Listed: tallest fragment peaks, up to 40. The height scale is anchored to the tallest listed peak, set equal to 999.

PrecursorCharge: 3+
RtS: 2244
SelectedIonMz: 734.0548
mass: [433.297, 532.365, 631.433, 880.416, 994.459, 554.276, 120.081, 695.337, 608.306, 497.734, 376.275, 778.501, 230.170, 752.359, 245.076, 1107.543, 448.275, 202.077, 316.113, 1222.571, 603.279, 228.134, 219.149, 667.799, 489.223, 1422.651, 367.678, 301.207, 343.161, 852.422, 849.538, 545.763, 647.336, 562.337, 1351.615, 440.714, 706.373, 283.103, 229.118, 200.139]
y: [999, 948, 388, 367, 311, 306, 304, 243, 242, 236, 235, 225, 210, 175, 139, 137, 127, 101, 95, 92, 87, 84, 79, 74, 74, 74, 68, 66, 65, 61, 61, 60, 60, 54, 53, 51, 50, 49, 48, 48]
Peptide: (tmt)-AFC(cam)SGQNLDEAFVVGK(tmt), 99%
Modifications: a TMT 6/10/11-plex tag on the N-terminus, carbamidomethylation on C3 and a TMT 6/10/11-plex tag on K16 | Formula: C92[13C]8H156N22[15N]2O29S | Theoretical neutral mass: 2199.1400 Da | Mass error: +1.2 ppm | Intensity explained: 81% | Backbone bonds with an ion: 15 of 15 | Neutral mass: 2199.143 Da
Marked peaks: 433.297: y2, 532.365: y3, 631.433: y4, 880.416: b6, 994.459: b7, 120.081: Imm-F, 695.337: b4, 608.306: b3, 376.275: y1, 778.501: y5, 230.170: cleaved tag, 752.359: b5, 245.076: int DE, 1107.543: b8, 448.275: b2, 316.113: int DEA, 1222.571: b9, 228.134: int NL, 1422.651: b11, 301.207: b1, 343.161: int NLD, 852.422: a6, 849.538: y6, 1351.615: b10, 229.118: int LD, 200.139: int NL-CO

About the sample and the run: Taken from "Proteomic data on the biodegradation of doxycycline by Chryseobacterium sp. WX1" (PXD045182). Organism(s): Chryseobacterium sp. P567. A doxycycline-degrading bacterium, Chryseobacterium sp. WX1, was studied to understand the molecular basis of doxycycline degradation. Cells were grown in triplicate in degradation medium with or without doxycycline (50 mg/L) for 24 h, and proteomes were compared by TMT-labelled quantitative proteomics, with the pooled TMT sample fractionated into 14 runs. Recorded for this sample: strain: WX1; material: cells; time: 24 h; medium: doxycycline degradation medium. Protease for the digest: trypsin. Peptides were fragmented with HCD and the spectra were recorded on Orbitrap Exploris 480.